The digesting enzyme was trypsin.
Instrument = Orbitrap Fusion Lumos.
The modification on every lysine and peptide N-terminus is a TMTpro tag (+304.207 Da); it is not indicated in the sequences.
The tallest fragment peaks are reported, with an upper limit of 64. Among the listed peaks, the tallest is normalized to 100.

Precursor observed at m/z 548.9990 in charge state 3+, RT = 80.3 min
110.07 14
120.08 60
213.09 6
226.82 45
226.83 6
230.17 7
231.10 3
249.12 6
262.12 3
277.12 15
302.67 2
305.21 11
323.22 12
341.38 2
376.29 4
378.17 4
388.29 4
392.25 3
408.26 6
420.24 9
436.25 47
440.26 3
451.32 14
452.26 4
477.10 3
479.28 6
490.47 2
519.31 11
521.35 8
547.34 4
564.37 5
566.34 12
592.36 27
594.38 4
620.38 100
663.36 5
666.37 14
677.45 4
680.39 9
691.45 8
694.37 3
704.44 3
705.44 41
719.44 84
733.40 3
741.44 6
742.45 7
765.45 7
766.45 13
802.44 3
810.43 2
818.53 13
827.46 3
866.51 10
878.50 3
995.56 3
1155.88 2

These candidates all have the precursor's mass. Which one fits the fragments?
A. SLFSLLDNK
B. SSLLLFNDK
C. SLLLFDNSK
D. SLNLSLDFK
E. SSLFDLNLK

Answer B: SSLLLFNDK.

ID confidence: very strong
Assigned peaks: 451.32 [y1], 566.34 [y2], 680.39 [y3], 827.46 [y4], 392.25 [b1], 479.28 [b2], 592.36 [b3], 705.44 [b4], 818.53 [b5], 663.36 [y3-NH3], 810.43 [y4-NH3], 564.37 [a3], 677.45 [a4], 120.08 [imm F], 305.21 [intact tag]